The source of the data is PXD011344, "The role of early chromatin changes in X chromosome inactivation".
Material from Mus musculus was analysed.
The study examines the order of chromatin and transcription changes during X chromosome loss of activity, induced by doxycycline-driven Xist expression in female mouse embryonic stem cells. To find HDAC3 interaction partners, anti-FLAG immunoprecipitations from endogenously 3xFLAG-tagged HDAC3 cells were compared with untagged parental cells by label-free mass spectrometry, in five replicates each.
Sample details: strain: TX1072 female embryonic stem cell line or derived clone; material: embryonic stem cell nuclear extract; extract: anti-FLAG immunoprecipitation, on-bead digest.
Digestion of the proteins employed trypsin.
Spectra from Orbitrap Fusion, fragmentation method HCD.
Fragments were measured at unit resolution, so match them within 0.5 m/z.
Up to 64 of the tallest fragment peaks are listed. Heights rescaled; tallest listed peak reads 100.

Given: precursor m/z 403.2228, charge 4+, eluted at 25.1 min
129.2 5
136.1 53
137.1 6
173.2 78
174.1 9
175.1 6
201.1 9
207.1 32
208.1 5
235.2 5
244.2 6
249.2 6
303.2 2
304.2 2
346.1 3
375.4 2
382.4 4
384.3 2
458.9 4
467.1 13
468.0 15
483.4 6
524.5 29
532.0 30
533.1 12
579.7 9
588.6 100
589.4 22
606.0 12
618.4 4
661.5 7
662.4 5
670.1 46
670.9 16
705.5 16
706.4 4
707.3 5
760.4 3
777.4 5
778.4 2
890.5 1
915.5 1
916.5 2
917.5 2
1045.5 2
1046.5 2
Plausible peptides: {"SLAYIERDVYRPK": "99%"}
Molecular formula: C73H116N20O21
Intensity explained: 69%
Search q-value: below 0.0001
From protein: MORC family CW-type zinc finger protein 3 (Morc3, F7BJB9)
Ions assigned: 777.4 is y6, 467.1 is y7++ +R, 532.0 is y8++ +E, 588.6 is y9++ +I, 670.1 is y10++ +Y, 705.5 is y11++ +A, 201.1 is b2 +SL, 524.5 is b9++, 606.0 is b10++ +Y, 129.2 is y1-H2O, 382.4 is y3-H2O, 760.4 is y6-NH3, 916.5 is y7-NH3, 1045.5 is y8-NH3, 173.2 is a2, 579.7 is y9-H2O++ or y9-NH3++, 136.1 is Imm-Y, 778.4 is y6 iso1, 917.5 is y7-NH3 iso1, 1046.5 is y8-NH3 iso1